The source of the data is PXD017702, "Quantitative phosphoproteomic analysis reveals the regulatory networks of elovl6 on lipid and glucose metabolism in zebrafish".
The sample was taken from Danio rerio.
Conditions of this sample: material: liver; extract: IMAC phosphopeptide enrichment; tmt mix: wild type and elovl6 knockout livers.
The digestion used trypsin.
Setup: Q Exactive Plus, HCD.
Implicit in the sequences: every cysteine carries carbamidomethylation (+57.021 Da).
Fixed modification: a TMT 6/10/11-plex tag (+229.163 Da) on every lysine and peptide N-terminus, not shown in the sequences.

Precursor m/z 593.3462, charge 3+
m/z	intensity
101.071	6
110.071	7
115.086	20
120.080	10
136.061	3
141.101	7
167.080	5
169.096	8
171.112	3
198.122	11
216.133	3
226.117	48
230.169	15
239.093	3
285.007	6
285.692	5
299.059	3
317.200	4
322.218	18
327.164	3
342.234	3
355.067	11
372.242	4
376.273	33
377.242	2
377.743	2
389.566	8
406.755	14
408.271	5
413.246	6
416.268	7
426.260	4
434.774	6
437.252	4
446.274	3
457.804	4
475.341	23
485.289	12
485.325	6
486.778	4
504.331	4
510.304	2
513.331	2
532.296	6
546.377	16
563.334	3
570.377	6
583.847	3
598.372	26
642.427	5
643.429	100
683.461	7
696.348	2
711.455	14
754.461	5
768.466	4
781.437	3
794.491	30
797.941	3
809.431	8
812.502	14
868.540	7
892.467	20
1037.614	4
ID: SVS(+79.97)LITPQPAVK
Reliability: strong
Mods: phosphorylation on S3
Formula: C72[13C]8H139N16[15N]2O24P
Mass error: +0.6 ppm
Intensity explained: 66%
Backbone bonds with an ion: 9 of 11
From protein: Rho GTPase-activating protein 32 (arhgap32a, F1RDK4)
Location: 932-943
Order taken from the database: S3-L4, P7-Q8
Peak labels: 376.27 -> y1, 475.34 -> y2, 546.38 -> y3, 643.43 -> y4, 322.22 -> y4^2+, 868.54 -> y6, 434.77 -> y6^2+, 317.20 -> b1, 416.27 -> b2, 696.35 -> b4, 809.43 -> b5, 754.46 -> y5-NH3, 426.26 -> y6-NH3^2+, 485.29 -> b3-H3PO4, 598.37 -> b4-H3PO4, 711.46 -> b5-H3PO4, 812.50 -> b6-H3PO4, 892.47 -> b6-H2O, 1037.61 -> b8-H3PO4, 781.44 -> a5, 141.10 -> internal PA-CO, 169.10 -> internal PA, 171.11 -> internal AV, 198.12 -> internal PQ-CO, 226.12 -> internal PQ, 327.16 -> internal TPQ, 101.07 -> imm Q, 230.17 -> whole tag